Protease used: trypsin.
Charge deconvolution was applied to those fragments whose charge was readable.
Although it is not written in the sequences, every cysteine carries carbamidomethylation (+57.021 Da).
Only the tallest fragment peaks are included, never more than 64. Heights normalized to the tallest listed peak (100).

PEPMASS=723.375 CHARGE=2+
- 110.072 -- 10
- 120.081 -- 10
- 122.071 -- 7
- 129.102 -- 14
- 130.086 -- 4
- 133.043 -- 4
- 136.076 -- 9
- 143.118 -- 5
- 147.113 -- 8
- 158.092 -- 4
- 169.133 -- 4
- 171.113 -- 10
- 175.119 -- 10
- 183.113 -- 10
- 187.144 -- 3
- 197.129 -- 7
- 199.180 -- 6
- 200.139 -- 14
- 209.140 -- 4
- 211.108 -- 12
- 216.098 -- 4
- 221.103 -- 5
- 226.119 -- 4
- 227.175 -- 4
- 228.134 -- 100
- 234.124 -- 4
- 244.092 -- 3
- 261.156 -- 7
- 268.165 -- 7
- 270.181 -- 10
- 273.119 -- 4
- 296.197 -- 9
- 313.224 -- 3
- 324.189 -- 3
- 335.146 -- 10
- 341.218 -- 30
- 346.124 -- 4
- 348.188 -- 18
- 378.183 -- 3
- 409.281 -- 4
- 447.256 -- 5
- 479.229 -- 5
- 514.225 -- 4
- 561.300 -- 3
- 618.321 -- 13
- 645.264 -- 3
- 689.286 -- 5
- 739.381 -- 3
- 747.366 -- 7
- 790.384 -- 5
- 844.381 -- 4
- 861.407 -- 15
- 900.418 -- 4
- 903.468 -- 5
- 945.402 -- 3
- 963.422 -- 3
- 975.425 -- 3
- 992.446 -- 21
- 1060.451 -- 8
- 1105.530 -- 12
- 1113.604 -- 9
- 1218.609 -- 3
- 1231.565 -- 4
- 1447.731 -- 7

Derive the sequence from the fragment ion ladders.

With a charge of 2+, the precursor at m/z 723.375 amounts to 1444.735 Da as a neutral molecule.

Starting from water plus a proton (19.018), the y series reads from the C-terminus:
y1 147.113: +128.095 = K
y2 261.156: +114.043 = N
y3 348.188: +87.032 = S
y4 447.256: +99.068 = V
y5 561.300: +114.044 = N
y6 618.321: +57.021 = G
y7 747.366: +129.045 = E
y8 861.407: +114.041 = N
y9 992.446: +131.039 = M
y10 1105.530: +113.084 = L/I
y11 1218.609: +113.079 = L/I
Taking the last y ion from MH+ leaves 227.13 = maybe A + R, or L/I + N, or Q + V; order not shown

From the N-terminus, the b series, with one proton (1.007) as its origin:
b2 228.134: +227.127 = maybe A + R, or L/I + N, or Q + V; order not shown
b3 341.218: +113.084 = L/I

Reading, N- to C-terminus: <gap 227.127>LLMNEGNVSNK (unresolved stretches are given as masses). Each L may be isoleucine.

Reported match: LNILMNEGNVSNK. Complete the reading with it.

LN accounts for the 227.127 gap (calc. 227.127).
Peptide mass: 1444.734 Da (calculated).

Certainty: secure, 99%
Identified fragments:
* 228.134 = b2
* 341.218 = b3
* 992.446 = y9
* 348.188 = y3
* 861.407 = y8
* 129.102 = y1-18
* 200.139 = a2
* 618.321 = y6
* 211.108 = b2-17
* 1105.530 = y10
* 147.113 = y1
* 261.156 = y2
* 747.366 = y7
* 199.180 = int. IL-28
* 447.256 = y4
* 130.086 = y1-17
* 227.175 = int. IL
* 216.098 = int. NE-28
* 844.381 = y8-17
* 975.425 = y9-17
* 324.189 = b3-17
* 313.224 = a3
* 1218.609 = y11
* 244.092 = int. NE
* 561.300 = y5